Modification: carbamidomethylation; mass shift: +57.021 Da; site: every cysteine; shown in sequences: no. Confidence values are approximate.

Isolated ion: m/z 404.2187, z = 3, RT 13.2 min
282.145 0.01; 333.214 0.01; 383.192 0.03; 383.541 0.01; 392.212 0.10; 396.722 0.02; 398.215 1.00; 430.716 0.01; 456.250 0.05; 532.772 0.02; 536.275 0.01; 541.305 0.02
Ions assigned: 333.214 = y(3) +VSK | 456.250 = y(8)(2+) | 541.305 = y(10)(2+) +GL | 532.772 = b(10)(2+) | 396.722 = y(7)-18(2+) | 282.145 = b(3)-18 | 383.192 = b(4)-18 | 430.716 = b(8)-18(2+) | 398.215 = precursor-18(3+)
Peptide matches:
1. EGLTPKDHVSK (good)
Molecular formula: C52H87N15O18
Precursor mass error: -0.9 ppm
Explained intensity: 91%
Backbone bonds with an ion: 4 of 10
Observed mass: 1209.634 Da
Stretches of unproven order: G2-L3, T4-H8, V9-S10

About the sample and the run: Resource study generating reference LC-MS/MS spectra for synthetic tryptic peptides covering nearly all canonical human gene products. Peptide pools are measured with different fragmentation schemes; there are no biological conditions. Sample conditions: run type: standard. MS2 fragmentation method: HCD. Origin: chemical peptide synthesis.